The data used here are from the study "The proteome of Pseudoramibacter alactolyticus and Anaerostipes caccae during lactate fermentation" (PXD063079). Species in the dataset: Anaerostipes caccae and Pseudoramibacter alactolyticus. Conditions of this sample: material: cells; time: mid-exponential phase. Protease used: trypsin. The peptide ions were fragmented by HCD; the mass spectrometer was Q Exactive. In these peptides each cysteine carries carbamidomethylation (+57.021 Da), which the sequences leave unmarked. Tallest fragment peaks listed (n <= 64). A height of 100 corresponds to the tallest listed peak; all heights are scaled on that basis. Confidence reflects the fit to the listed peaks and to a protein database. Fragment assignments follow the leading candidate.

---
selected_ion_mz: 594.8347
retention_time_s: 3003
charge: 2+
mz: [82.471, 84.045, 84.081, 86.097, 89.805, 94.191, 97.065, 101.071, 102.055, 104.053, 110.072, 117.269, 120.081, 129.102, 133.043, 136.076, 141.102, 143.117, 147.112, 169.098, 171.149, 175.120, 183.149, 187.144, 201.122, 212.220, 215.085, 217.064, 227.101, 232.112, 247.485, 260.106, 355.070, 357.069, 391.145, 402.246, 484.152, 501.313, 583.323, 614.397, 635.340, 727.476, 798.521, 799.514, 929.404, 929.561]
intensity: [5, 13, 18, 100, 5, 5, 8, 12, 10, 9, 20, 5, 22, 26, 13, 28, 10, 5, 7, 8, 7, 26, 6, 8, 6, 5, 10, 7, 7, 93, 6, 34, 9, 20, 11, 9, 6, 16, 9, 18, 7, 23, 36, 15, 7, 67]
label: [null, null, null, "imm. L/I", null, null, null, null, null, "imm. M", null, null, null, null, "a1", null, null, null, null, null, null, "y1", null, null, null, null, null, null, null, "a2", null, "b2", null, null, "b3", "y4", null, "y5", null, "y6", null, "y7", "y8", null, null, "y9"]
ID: CVMALLVGAVR (confidence 99%)
Chemical formula: C51H93N15O13S2
Matched intensity: 57%
Bonds covered: 7 of 10
From protein: Uncharacterized protein (ANACAC_00714, B0MAY8)
Position in protein: 95-105
Stretches of unproven order: C1-V2, G8-V10